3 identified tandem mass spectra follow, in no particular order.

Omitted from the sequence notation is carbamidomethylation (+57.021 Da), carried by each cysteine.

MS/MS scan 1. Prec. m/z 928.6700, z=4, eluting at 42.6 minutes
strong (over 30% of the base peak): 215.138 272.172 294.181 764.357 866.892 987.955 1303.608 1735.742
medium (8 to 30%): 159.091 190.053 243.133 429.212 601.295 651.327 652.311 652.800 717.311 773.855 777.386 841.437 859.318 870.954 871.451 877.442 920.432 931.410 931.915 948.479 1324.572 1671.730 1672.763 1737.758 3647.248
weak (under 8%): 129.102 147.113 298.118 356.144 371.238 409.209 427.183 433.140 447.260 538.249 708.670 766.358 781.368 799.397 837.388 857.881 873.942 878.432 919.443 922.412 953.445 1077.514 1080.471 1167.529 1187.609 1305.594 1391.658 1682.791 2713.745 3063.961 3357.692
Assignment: SSEDKETM[Oxidation]EKAVEEKIEWLESHQDADIEDFK [very likely]
Modifications: oxidation on M8; Theoretical neutral mass: 3710.6781 Da; Bond coverage: 14 of 30
Ions assigned:
129.102  y1-18
147.113  y1
159.091  immonium W
294.181  y2
409.209  y3
429.212  internal-IEW
538.249  y4
651.327  y5
652.800  y11^2+
717.311  y12^2+
766.358  y6
773.855  y13^2+
837.388  y7
857.881  y14-18^2+
866.892  y14^2+
922.412  y15-18^2+
931.410  y15^2+
931.915  y15^2+ 13C
987.955  y16^2+
1080.471  y9
1737.758  b15

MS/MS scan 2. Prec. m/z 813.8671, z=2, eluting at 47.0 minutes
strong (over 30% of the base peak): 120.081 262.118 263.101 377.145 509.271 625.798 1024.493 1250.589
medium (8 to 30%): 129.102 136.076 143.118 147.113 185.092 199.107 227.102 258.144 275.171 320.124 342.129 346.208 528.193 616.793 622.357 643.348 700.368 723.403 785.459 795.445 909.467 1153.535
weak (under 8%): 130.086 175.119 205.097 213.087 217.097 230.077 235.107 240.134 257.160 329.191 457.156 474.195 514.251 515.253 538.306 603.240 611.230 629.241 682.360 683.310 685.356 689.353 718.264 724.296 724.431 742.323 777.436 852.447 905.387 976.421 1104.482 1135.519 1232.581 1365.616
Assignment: GGFDPEDGETIYAQK [near certain]
Modifications: none; Theoretical neutral mass: 1625.7209 Da; Bond coverage: 12 of 14
Ions assigned:
120.081  immonium F
129.102  y1-18
130.086  y1-17
136.076  immonium Y
147.113  y1
185.092  internal-DP-28
199.107  internal-PE-28
205.097  internal-GF
213.087  internal-DP
227.102  internal-PE
235.107  internal-YA
257.160  y2-18
258.144  y2-17
262.118  b3
263.101  internal-FD
275.171  y2
320.124  internal-GFD
342.129  internal-DPE
346.208  y3
377.145  b4
457.156  internal-DPED
474.195  b5
509.271  y4
528.193  internal-PEDGE
603.240  b6
616.793  y11-18^2+
622.357  y5
625.798  y11^2+
629.241  internal-PEDGET
683.310  y12^2+
718.264  b7
723.403  y6
852.447  y7
909.467  y8
1024.493  y9
1135.519  y10-18
1153.535  y10
1232.581  y11-18
1250.589  y11
1365.616  y12

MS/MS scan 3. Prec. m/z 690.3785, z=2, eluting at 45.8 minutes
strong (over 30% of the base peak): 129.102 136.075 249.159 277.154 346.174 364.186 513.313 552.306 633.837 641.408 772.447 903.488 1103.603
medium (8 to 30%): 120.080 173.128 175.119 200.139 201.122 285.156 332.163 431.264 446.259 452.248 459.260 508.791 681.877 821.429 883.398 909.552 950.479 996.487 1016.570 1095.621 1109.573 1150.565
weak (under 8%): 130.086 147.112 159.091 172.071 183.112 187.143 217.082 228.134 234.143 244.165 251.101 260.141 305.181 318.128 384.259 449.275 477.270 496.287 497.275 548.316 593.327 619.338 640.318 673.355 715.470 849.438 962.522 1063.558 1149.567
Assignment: LYSLMMKPIQR [near certain]
Modifications: none; Theoretical neutral mass: 1378.7465 Da; Bond coverage: 8 of 10
Ions assigned:
136.075  immonium Y
173.128  internal-SL-28
175.119  y1
183.112  internal-SL-18
201.122  internal-SL
249.159  a2
251.101  internal-YS
260.141  internal-MK
277.154  b2
332.163  internal-SLM
346.174  b3-18
364.186  b3
449.275  a4
452.248  y7^2+
459.260  b4-18
477.270  b4
496.287  y4-17
508.791  y8^2+
513.313  y4
552.306  y9^2+
633.837  y10^2+
641.408  y5
772.447  y6
849.438  b7-18
903.488  y7
1016.570  y8
1103.603  y9

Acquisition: The sample originates from Homo sapiens. Which fragmentation method? HCD.